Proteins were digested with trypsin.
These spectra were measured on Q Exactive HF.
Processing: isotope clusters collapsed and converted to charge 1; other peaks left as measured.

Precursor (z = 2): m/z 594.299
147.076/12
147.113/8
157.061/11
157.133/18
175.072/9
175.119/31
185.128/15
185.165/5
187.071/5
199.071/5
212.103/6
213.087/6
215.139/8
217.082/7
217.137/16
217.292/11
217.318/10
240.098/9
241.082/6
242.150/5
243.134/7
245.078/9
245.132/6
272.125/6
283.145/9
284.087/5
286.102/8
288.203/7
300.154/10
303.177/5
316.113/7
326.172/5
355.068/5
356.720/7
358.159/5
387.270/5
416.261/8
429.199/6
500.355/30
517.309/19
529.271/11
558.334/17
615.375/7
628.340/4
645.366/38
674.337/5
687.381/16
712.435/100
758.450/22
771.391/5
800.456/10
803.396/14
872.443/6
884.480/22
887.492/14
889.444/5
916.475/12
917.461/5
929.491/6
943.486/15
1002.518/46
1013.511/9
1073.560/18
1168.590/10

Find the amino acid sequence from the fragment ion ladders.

Neutral precursor mass: 1186.583 Da, from m/z 594.299 at charge 2+.

y series read C-terminus first; origin at water plus a proton (19.018):
y1 175.119: +156.101 = R
y2 288.203: +113.084 = L/I
y3 387.270: +99.067 = V
y4 500.355: +113.085 = L/I
y5 615.375: +115.020 = D
y6 712.435: +97.060 = P
y8 884.480: +172.045 = possibly D + G
y9 1013.511: +129.031 = E
Spacing between the final y ion and MH+: 174.08 = maybe S + S

Result: [174.08]E[172.045]PDLVLR, incomplete where a mass is shown. L stands for leucine or isoleucine, which have the same mass.

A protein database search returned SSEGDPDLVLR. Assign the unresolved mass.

SS accounts for the 174.08 gap (calc. 174.064).
GD accounts for the 172.045 gap (calc. 172.048).
Its calculated mass is 1186.583 Da, and the precursor gives 1186.583.

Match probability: 0.99
Fragment annotation:
147.076 → a2
157.061 → b2-H2O
175.072 → b2
175.119 → y1
286.102 → b3-H2O
288.203 → y2
326.172 → int. PDL
356.720 → y6++
387.270 → y3
500.355 → y4
615.375 → y5
712.435 → y6
884.480 → y8
1013.511 → y9